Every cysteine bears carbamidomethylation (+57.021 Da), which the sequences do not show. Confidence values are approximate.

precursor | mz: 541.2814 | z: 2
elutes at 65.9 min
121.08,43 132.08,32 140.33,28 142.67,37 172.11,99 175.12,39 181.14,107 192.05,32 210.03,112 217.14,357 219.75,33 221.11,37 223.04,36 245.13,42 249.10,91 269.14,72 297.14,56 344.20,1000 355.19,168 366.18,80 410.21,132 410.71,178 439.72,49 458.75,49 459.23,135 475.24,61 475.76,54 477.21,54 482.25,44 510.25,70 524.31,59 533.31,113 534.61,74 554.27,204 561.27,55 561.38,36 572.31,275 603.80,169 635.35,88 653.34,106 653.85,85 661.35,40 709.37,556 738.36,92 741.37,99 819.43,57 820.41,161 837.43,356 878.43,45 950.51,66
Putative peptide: MLQHIDYR[+6.0201]
Confidence: confident, 99%
Mods: a heavy SILAC label on R8; Formula: C41[13C]6H74N14O13S; Calculated mass: 1080.5482 Da; Error: +0.1 ppm; Share of listed intensity explained: 65%; Backbone bonds with an ion: 7 of 7; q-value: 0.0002; Measured neutral mass: 1080.548 Da; Order not fixed by the main ion series: none
Peak assignments: y2+ 344.20, y5+ 709.37, a2+ 217.14, y6+ 837.43, y4+ 572.31, y6-NH3++ 410.71, y5++ 355.19, y6-NH3+ 820.41, y3+ 459.23, y6-H2O++ 410.21, y1+ 181.14, b6+ 738.36, int HID 366.18, b4+ 510.25, y7+ 950.51, y6-H2O+ 819.43, y7++ 475.76, a4+ 482.25, b2+ 245.13

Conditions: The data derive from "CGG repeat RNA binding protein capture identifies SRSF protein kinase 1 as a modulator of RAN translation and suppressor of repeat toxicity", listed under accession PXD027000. Taxonomy: Homo sapiens. Sample details: strain: HEK293T; material: cells; extract: FLAG pull-down of PP7-tagged RNA. Proteolysis was carried out with trypsin. Instrument: Orbitrap Fusion, HCD.